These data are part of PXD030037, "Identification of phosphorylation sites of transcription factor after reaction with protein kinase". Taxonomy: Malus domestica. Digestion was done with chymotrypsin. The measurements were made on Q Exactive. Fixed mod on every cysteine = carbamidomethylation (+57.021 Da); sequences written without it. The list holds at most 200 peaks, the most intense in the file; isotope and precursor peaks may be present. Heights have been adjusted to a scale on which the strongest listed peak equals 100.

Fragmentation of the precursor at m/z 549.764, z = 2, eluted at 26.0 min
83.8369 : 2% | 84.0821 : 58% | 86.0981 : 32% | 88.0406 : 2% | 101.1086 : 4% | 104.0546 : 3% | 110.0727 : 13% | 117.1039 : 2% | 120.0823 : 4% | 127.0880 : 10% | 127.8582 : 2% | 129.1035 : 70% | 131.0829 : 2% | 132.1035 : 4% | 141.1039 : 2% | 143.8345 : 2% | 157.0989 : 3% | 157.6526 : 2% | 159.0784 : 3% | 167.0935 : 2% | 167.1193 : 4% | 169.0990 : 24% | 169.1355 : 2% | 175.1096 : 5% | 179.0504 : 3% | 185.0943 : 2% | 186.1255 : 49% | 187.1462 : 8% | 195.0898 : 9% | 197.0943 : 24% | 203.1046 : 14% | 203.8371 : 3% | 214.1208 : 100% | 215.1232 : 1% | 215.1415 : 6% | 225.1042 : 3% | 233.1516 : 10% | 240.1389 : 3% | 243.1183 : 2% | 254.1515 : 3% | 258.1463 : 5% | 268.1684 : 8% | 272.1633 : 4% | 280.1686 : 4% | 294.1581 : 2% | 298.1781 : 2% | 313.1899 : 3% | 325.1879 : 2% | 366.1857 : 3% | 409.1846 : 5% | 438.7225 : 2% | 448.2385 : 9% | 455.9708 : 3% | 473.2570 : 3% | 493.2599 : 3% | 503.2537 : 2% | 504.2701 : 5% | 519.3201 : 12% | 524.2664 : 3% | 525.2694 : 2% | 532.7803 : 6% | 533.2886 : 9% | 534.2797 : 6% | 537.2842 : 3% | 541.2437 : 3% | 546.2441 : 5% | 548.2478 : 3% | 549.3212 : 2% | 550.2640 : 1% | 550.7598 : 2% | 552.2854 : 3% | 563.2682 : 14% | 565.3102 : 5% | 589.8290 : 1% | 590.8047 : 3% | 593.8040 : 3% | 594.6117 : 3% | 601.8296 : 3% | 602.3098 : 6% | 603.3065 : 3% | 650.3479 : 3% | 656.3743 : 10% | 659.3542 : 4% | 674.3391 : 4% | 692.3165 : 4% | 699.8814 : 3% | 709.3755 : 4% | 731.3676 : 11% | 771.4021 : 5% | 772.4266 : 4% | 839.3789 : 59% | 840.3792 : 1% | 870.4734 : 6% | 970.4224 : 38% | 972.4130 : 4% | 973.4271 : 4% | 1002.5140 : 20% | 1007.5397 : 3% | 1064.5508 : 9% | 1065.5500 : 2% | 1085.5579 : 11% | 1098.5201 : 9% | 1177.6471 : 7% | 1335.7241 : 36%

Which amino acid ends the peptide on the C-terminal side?
C = cysteine.

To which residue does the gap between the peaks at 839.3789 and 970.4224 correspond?
Gap: 131.0435 | Match: methionine (M) | Residue mass: 131.0405

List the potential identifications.
KMFEDRLC, near certain, 99%

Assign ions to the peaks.
| m/z | ion |
|---|---|
| 84.08 | Imm-K-17 |
| 86.10 | Imm-L/I |
| 88.04 | Imm-D |
| 101.11 | a1 |
| 104.05 | Imm-M |
| 120.08 | Imm-F |
| 179.05 | y1 |
| 243.12 | b2-17 |
| 448.24 | y3 |
| 546.24 | y4-17 |
| 563.27 | y4 |
| 692.32 | y5 |
| 839.38 | y6 |
| 840.38 | y6 isotope |
| 970.42 | y7 |
| 1098.52 | prec |

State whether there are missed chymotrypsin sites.
Missed cleavages: 2; C-terminal to F3 and L7.

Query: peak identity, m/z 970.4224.
Peak at m/z 970.4224, assigned y7: the last 7 residues (MFEDRLC), charge 1+.

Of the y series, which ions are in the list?
y1, y3, y4, y5, y6 and y7.

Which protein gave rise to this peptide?
Glutathione S-transferase class-mu 26 kDa isozyme (P08515, Schistosoma japonicum), residues 131 to 138.